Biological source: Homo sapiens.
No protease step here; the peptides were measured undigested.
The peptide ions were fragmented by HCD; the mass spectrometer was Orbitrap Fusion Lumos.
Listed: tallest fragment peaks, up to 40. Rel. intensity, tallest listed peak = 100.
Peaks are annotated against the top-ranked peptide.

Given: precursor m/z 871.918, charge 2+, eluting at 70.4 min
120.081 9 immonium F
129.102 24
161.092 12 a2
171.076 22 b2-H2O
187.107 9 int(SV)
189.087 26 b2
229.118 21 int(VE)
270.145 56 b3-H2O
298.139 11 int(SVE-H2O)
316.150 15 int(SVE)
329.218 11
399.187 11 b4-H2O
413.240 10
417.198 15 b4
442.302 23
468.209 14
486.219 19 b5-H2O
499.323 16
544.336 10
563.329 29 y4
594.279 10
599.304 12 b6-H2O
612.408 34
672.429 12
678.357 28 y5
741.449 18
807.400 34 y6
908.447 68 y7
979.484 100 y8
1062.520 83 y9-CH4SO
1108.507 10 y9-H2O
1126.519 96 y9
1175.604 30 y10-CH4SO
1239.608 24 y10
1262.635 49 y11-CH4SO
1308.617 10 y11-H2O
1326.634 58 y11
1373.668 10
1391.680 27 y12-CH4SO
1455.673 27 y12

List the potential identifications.
1. TSVESIM[Oxidation]ATEDRQLF, 99%

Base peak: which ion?
Peak at m/z 979.484, assigned y8: the last 8 residues (ATEDRQLF), charge 1+.